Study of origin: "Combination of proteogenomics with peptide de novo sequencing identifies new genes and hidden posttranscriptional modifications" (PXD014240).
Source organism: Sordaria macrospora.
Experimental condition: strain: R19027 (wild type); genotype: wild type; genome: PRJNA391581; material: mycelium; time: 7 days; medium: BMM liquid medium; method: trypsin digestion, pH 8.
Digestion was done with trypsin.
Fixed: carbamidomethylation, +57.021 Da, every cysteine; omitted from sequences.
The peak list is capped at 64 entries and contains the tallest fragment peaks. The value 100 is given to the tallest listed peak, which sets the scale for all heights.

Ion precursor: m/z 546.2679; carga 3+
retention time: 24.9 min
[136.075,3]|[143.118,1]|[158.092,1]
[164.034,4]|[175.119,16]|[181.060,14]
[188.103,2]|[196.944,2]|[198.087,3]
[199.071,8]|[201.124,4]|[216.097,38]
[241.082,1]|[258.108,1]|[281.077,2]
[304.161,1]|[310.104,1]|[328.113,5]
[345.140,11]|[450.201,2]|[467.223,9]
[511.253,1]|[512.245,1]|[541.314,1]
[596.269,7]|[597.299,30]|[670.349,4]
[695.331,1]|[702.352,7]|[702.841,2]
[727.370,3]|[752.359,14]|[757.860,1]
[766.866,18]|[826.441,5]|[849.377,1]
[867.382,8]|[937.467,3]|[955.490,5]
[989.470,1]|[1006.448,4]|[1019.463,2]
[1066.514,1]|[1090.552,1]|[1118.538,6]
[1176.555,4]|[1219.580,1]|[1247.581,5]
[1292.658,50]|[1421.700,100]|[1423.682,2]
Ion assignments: 136.075: imm(Y); 158.092: y1-NH3; 175.119: y1; 188.103: a2; 198.087: b2-H2O; 199.071: b2-NH3; 216.097: b2; 258.108: int QE; 304.161: y2; 328.113: b3-NH3; 345.140: b3; 450.201: y3-NH3; 467.223: y3; 512.245: y8(2+); 596.269: y4; 597.299: y10(2+); 695.331: y5; 702.352: y12-H2O(2+); 702.841: y12-NH3(2+); 752.359: y6; 766.866: y13-NH3(2+); 849.377: y7-H2O; 867.382: y7; 1006.448: y8-NH3; 1176.555: y10-NH3; 1292.658: y11; 1421.700: y12
Putative peptide: SQEVGLRDGVEYER (prob. 0.99)
PTMs: none
Molecular formula: C68H109N21O26
Matched intensity: 83%
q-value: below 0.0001
Protein match: Probable enoyl-CoA hydratase, mitochondrial (SMACR_02210, A0A8S8ZMR8)
Residues: 257-270
Order taken from the database: S1-Q2, G5-L6